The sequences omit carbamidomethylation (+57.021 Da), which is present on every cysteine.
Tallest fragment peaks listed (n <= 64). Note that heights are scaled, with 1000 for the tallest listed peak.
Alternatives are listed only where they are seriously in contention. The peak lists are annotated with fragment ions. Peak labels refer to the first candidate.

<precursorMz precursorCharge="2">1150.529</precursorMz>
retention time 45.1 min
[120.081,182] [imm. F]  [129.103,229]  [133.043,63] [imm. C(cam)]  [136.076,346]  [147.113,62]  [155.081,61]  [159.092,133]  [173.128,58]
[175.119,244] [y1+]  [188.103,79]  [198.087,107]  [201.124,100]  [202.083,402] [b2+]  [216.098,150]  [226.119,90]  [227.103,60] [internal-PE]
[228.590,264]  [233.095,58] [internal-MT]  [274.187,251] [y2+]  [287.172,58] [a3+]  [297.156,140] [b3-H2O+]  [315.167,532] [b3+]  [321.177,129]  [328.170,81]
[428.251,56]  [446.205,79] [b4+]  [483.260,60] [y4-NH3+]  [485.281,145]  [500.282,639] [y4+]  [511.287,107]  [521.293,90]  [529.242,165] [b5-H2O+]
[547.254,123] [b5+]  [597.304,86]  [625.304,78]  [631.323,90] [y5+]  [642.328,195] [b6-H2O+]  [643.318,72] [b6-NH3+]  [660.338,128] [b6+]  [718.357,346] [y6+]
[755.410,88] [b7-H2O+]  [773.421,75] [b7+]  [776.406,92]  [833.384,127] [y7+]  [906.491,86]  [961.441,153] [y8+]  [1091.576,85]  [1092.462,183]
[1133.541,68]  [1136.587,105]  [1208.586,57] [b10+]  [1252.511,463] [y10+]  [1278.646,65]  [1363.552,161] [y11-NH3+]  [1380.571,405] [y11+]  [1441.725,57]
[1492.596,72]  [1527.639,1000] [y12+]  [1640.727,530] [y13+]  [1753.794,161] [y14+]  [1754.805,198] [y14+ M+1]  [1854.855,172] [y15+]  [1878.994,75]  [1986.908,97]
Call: SNIMTLLFQCMQDSMPEVR
Estimated probability: 99%
Modifications: only the fixed ones
Chemical formula: C96H158N26O31S4
Intensity explained: 69%
Bond coverage: 16 of 18
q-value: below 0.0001
From protein: Transportin-2 (TNPO2, O14787)
Organism: Homo sapiens
Observed mass: 2299.043 Da
Order taken from the database: S1-N2, P16-E17

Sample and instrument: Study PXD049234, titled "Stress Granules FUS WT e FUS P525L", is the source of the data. This sample is of Homo sapiens origin. The study characterises the protein content of stress granules in a neural human cell model carrying wild-type FUS or the ALS-linked FUS P525L mutant. Stress granules induced by arsenite were immunoprecipitated through GFP-tagged G3BP1, with beads-only controls, in triplicate. The sample: material: stress granule immunoprecipitate; genotype: FUS P525L; treatment: anti-GFP pull-down (GFP-G3BP1); stress: sodium arsenite 0.5 mM. Protease for the digest: trypsin. The fragmentation method was HCD, and the measurements were made on Orbitrap Exploris 480.